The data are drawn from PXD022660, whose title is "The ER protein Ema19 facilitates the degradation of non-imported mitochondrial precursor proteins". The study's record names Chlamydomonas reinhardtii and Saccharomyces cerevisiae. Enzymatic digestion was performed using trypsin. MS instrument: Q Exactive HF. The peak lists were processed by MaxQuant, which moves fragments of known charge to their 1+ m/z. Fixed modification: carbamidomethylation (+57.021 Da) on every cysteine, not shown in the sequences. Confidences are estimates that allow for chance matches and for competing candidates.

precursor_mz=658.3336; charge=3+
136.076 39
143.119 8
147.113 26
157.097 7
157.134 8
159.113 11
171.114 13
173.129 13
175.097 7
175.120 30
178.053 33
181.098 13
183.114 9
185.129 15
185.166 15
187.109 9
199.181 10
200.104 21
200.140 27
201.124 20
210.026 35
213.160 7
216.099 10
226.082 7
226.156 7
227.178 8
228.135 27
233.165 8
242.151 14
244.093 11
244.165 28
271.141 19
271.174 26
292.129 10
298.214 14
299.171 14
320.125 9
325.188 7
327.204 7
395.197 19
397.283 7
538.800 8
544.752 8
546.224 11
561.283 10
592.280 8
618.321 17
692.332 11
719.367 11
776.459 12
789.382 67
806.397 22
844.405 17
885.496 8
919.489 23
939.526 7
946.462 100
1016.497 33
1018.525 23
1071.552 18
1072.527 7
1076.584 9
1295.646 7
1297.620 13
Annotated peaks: y7+ at 789.38, y2+ at 244.17, b2+ at 228.14, a2+ at 200.14, y1+ at 147.11, y7++ at 395.20, internal PMTSE at 546.22, y6+ at 692.33, y5+ at 561.28, y3++ at 187.11, y2-H2O+ at 226.16, b3+ at 327.20
Putative IDs:
  NIVKDDASLDLPMTSEPK (99%)
PTMs: none; Chemical formula: C84H141N21O31S; Error: -1.7 ppm; Source protein: Uncharacterized membrane protein YGL140C (YGL140C, P53120); Protein's organism: Saccharomyces cerevisiae; Observed mass: 1971.979 Da; Order not fixed by the main ion series: N1-I2, K4-L11, T14-S15